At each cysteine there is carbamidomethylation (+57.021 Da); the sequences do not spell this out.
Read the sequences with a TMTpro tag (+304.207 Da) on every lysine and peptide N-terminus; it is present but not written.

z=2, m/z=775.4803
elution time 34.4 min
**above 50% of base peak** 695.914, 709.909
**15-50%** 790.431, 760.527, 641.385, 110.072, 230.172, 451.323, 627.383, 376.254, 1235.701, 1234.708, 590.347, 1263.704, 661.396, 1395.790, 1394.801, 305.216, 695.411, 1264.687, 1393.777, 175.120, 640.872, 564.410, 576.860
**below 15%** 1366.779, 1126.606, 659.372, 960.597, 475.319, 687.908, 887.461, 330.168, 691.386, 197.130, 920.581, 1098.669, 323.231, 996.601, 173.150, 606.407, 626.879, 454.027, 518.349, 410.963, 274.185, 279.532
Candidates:
- AVDAEPVLK | confident
Formula: C58[13C]14H122N12[15N]4O20
Calculated monoisotopic mass: 1548.9372 Da
Mass error: +5.7 ppm
Intensity explained: 27%
Bond coverage: 7 of 8
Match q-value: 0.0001
Species: Mus musculus
Measured neutral mass: 1548.946 Da
Residues whose order the peaks leave open: P6-V7
Fragment annotation:
790.431  b5
760.527  y4
451.323  y1
376.254  b1
590.347  b3
661.396  b4
305.216  intact tag
564.410  y2
960.597  y6
475.319  b2

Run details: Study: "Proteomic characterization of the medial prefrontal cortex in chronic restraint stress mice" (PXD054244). This one is from Mus musculus. The sample: material: medial prefrontal cortex. The protease here was trypsin. The peptides were measured on Orbitrap Fusion Lumos.